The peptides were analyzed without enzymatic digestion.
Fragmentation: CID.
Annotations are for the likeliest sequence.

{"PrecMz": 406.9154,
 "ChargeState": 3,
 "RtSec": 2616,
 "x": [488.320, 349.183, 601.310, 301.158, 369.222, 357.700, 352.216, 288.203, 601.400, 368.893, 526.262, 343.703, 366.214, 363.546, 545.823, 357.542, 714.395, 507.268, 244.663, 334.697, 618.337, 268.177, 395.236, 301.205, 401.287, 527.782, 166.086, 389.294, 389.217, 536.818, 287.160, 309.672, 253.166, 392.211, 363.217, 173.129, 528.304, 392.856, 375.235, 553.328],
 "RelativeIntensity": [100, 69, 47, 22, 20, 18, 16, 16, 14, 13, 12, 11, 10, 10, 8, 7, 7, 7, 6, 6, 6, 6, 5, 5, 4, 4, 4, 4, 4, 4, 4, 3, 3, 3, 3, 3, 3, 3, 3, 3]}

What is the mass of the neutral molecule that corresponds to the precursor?
Multiplying (m/z − 1.00728) by 3 gives a neutral mass of 1217.724 Da.

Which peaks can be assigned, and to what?
288.203 → y2 +RL
401.287 → y3 +L
488.320 → y4 +S
244.663 → y4^2
601.400 → y5 +I
301.205 → y5^2
545.823 → y9^2
618.337 → b5
309.672 → b5^2
366.214 → b6^2 +I
536.818 → y9-H2O^2
268.177 → b2-NH3
601.310 → b5-NH3
301.158 → b5-NH3^2
714.395 → b6-NH3
357.700 → b6-NH3^2

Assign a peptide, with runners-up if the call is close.
KRFGEISLRL
Posterior probability: 99%